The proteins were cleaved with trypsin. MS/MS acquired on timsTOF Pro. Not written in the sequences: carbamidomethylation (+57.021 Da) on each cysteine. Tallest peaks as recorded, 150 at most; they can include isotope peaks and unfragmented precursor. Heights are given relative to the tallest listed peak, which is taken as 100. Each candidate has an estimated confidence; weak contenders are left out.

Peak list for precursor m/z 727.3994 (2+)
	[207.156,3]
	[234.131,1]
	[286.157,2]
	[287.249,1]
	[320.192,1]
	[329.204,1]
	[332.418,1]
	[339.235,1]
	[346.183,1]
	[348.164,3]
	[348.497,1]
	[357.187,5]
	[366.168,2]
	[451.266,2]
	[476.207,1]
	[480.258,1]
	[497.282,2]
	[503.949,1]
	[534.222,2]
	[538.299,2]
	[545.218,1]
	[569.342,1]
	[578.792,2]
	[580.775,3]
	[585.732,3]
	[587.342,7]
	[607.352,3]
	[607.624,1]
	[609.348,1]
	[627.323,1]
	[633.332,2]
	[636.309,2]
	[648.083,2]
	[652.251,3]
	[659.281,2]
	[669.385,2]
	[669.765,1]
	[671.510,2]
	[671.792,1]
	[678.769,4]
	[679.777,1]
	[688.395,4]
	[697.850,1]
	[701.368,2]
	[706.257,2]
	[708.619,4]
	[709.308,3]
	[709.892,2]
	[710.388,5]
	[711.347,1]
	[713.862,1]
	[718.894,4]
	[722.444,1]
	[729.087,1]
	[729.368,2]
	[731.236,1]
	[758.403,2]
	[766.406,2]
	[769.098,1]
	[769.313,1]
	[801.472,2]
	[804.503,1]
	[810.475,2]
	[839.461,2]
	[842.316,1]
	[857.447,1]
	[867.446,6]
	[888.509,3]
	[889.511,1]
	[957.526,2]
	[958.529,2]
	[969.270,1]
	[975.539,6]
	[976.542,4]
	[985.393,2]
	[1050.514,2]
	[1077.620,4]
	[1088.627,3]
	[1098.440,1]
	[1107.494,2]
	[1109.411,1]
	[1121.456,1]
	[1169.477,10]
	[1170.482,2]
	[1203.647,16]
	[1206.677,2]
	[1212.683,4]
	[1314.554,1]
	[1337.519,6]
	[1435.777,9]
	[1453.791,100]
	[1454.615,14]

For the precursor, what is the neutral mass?
1452.784 Da, which is the difference m/z − 1.00728 multiplied by 2.

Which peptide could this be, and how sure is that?
1. LHDLSSLTPTTIR [99%]

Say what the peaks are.
587.342 y5
688.395 y6
801.472 y7
888.509 y8
975.539 y9
1088.627 y10
1203.647 y11
366.168 b3
766.406 b7
867.446 b8
569.342 y5-H2O
957.526 y9-H2O
348.164 b3-H2O
839.461 a8
718.894 parent-NH3^2
1453.791 parent
889.511 y8+i
958.529 y9-H2O+i
976.542 y9+i